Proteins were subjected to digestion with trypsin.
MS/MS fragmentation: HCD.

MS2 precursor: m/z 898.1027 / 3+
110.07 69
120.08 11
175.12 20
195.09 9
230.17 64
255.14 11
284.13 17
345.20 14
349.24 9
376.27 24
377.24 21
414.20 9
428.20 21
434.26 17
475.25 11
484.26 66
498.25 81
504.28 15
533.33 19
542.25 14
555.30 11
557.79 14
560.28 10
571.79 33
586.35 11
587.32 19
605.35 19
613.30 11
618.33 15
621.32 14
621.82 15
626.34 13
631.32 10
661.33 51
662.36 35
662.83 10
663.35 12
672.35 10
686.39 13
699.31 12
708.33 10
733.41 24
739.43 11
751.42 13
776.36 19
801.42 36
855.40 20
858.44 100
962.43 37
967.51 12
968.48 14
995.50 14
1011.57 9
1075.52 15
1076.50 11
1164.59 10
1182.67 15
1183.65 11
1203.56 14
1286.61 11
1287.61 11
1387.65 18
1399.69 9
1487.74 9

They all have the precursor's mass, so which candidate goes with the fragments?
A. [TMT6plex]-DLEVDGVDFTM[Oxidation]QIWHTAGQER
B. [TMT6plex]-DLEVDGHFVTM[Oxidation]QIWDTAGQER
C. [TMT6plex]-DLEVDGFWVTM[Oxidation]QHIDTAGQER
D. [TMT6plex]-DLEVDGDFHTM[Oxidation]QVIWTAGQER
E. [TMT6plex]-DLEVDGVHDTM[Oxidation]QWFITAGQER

B ([TMT6plex]-DLEVDGHFVTM[Oxidation]QIWDTAGQER). Matched b and y ions: 9 for A, 16 for B, 9 for C, 8 for D and 8 for E.

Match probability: 0.99
Peak identities: {"immonium H": 110.07, "immonium F": 120.08, "y1": 175.12, "int. GH": 195.09, "tag ion": 230.17, "b1": 345.20, "y3-H2O": 414.20, "b7^2": 498.25, "y5": 560.28, "b8^2": 571.79, "b3": 587.32, "b9^2": 621.32, "b9^2 M+1": 621.82, "y6": 661.33, "b10-H2O^2": 662.83, "b4": 686.39, "y7": 776.36, "b5": 801.42, "b6": 858.44, "y8": 962.43, "a7": 967.51, "b7": 995.50, "y9": 1075.52, "y10": 1203.56, "y11-CH4SO": 1286.61, "y11-CH4SO M+1": 1287.61, "y12-CH4SO": 1387.65}